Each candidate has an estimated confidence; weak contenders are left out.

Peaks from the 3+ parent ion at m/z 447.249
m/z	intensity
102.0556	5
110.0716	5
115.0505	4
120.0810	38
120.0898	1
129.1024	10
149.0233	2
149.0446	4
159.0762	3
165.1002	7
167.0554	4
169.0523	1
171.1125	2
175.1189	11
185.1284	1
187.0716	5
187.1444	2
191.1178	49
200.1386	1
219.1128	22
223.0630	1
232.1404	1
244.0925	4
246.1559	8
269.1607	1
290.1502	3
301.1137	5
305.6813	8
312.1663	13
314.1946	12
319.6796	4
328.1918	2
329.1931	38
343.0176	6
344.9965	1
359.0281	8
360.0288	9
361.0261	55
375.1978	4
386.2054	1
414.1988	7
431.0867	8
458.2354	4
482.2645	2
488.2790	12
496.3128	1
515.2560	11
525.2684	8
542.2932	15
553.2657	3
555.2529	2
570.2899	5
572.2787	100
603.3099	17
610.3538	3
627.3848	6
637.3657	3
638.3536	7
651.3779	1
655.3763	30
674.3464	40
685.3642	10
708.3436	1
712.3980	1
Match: IKGENLLGGEPGR
Reliability: very strong, 99%
Mods: none | Molecular formula: C57H98N18O19 | Backbone bonds with an ion: 8 of 12 | Taxon: Paracoccus denitrificans
What each peak is: Imm-E = 102.0556 | int(GG) = 115.0505 | int(GE-CO) = 159.0762 | y3^2 = 165.1002 | int(LG) = 171.1125 | y1 = 175.1189 | int(GE) = 187.0716 | y2 = 232.1404 | int(EN) = 244.0925 | int(GEN) = 301.1137 | y3-NH3 = 312.1663 | b6-NH3^2 = 319.6796 | b6^2 = 328.1918 | y3 = 329.1931 | int(GENL) = 414.1988 | y4 = 458.2354 | y5 = 515.2560 | b5-NH3 = 525.2684 | b5 = 542.2932 | y6-NH3 = 555.2529 | y6 = 572.2787 | a6 = 627.3848 | b6-H2O = 637.3657 | b6-NH3 = 638.3536 | b6 = 655.3763 | y7 = 685.3642
Looks chimeric with: AFADIEAR [z=2] - b2 = 219.1128 | y2 = 246.1559 | b3 = 290.1502 | y3 = 375.1978 | y4 = 488.2790 | y5 = 603.3099 | y6 = 674.3464

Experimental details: The sample comes from Paracoccus denitrificans SD1. Conditions of this sample: material: cells. Proteins were proteolysed with trypsin. The instrument was Orbitrap Exploris 480, and the fragmentation method was HCD.